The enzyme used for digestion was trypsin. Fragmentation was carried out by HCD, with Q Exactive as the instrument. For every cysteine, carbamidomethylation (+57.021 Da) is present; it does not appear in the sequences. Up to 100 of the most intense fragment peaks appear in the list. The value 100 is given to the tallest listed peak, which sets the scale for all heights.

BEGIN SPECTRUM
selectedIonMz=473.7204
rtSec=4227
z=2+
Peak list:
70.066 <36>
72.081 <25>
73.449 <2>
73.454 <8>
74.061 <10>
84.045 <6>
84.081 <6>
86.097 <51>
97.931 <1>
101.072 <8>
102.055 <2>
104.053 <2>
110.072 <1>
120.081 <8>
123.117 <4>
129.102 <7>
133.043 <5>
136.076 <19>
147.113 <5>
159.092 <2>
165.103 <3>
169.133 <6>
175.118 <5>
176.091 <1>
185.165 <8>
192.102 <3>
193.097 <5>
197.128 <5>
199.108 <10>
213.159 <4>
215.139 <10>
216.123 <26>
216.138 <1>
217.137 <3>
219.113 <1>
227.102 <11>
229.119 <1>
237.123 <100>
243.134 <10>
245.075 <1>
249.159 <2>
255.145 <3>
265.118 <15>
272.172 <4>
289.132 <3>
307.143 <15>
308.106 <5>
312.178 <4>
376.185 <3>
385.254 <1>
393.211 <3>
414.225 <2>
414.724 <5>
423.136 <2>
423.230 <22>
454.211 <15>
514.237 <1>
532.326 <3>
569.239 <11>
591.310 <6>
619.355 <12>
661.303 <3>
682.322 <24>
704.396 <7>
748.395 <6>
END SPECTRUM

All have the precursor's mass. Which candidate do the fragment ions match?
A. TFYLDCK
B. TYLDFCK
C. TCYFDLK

Candidate B. Matched b and y ions stand at 2 for A, 6 for B and 1 for C.

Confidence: firm
What each peak is: 74.061 is a1, 84.081 is Imm-K-NH3, 86.097 is Imm-L/I, 120.081 is Imm-F, 129.102 is y1-H2O, 133.043 is Imm-C(cam), 136.076 is Imm-Y, 147.113 is y1, 229.119 is int. LD, 237.123 is a2, 265.118 is b2, 289.132 is y2-H2O, 307.143 is y2, 308.106 is int. FC, 376.185 is int. LDF, 454.211 is y3, 569.239 is y4, 682.322 is y5